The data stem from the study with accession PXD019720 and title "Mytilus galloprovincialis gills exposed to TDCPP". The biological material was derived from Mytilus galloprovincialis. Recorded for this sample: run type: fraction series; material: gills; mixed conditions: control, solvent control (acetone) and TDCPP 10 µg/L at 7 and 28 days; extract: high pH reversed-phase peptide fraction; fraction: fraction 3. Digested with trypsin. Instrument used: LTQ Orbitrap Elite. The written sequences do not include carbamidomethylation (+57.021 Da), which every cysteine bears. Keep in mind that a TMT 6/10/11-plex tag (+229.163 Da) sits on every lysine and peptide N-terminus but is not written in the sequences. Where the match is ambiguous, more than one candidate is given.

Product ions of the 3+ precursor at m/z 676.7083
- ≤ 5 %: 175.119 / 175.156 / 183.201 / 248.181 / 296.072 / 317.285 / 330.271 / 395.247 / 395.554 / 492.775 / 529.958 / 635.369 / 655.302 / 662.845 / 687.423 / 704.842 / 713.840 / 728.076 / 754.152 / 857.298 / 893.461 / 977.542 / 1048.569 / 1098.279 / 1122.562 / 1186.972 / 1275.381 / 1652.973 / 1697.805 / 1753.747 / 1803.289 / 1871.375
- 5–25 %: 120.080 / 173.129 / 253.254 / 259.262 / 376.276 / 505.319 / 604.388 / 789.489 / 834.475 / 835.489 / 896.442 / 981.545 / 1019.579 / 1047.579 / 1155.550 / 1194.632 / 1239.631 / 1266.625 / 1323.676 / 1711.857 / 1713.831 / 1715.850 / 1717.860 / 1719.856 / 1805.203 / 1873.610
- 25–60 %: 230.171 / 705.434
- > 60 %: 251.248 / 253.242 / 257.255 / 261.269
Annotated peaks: y1 at 376.276 | y2 at 505.319 | y3 at 604.388 | y4 at 705.434 | y5 at 834.475 | y6 at 981.545 | y8 at 1239.631 | b3 at 789.489 | b3²⁺ at 395.247 | b5 at 1047.579 | b6 at 1194.632 | b7 at 1323.676 | y4-H2O at 687.423 | a5 at 1019.579 | imm. F at 120.080 | intact tag at 230.171
Top candidate: KSDEEFETVEK
Match probability: 99%
Molecular formula: C81[13C]12H149N16[15N]3O30
Monoisotopic mass: 2027.1031 Da
Precursor mass error: -0.0 ppm
Bonds covered: 7 of 10
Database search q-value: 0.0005
Protein: Poly [ADP-ribose] polymerase (MGAL_10B032600, A0A8B6CYA7)
Residues: 1342-1352
Protein's organism: Mytilus galloprovincialis
Precursor neutral mass: 2027.103 Da
Order not fixed by the main ion series: K1-D3